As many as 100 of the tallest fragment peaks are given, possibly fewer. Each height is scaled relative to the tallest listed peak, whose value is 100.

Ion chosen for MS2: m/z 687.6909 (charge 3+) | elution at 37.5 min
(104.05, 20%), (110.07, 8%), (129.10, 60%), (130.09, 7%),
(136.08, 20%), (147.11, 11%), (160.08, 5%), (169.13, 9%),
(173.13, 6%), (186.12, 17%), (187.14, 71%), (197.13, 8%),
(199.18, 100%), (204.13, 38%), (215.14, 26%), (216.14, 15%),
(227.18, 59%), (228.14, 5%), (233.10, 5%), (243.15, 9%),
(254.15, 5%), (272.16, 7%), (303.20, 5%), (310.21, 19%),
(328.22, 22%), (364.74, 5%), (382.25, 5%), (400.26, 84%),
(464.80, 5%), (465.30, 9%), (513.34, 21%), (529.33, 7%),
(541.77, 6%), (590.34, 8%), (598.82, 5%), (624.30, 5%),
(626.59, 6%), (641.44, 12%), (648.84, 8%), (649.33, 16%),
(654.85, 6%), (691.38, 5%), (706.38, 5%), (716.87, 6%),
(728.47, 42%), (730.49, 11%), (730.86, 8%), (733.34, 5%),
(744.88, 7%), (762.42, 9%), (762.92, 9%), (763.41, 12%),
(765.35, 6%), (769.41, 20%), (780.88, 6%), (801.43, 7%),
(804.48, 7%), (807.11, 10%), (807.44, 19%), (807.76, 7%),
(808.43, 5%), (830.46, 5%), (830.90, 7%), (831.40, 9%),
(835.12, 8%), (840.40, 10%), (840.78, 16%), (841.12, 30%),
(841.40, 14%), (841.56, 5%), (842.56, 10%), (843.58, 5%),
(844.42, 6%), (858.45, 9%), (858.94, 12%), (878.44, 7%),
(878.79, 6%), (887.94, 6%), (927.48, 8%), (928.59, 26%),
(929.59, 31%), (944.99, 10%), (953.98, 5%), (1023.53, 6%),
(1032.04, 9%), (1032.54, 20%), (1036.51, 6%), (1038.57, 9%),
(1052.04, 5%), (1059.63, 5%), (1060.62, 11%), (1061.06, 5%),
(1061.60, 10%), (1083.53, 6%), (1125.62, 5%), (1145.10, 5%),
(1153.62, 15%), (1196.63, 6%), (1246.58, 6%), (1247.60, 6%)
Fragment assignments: [(104.05, "Imm-M"), (110.07, "Imm-H"), (129.10, "y1-H2O"), (130.09, "y1-NH3"), (136.08, "Imm-Y"), (147.11, "y1"), (216.14, "y2-H2O"), (233.10, "b2"), (598.82, "y11^2"), (691.38, "y6"), (744.88, "y13^2"), (801.43, "y14^2"), (804.48, "y7"), (858.45, "y15^2"), (858.94, "y15^2 iso1"), (1038.57, "y9"), (1125.62, "y10"), (1196.63, "y11")]
Assignment: MTINLYEASPHLLNVMSK (prob. 90%)
Mods: none
Formula: C91H149N23O27S2
Mass error: +3.6 ppm
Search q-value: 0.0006
Source protein: NADH:ubiquinone reductase (non-electrogenic) (Celly_2838, F0RBK5)
Measured neutral mass: 2060.051 Da
Stretches of unproven order: M1-T2, Y6-E7, P10-H11, L13-S17
Probably co-isolated: ILTLGGKPLHTFEDYMSISKLPVGK (4+), giving y2 204.13, b2 227.18, y3 303.20, b3 328.22, y4 400.26, y5 513.34, y6 641.44, y7 728.47, y9 928.59, y10 1059.63

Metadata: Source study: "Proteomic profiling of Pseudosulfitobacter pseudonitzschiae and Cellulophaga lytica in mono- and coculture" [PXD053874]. The study's record names Cellulophaga lytica and Pseudosulfitobacter pseudonitzschiae. The sample: material: cells from agar colonies; medium: RMAR agar (1.2% agar). The protease here was trypsin. Measured on Orbitrap Exploris 480 (HCD).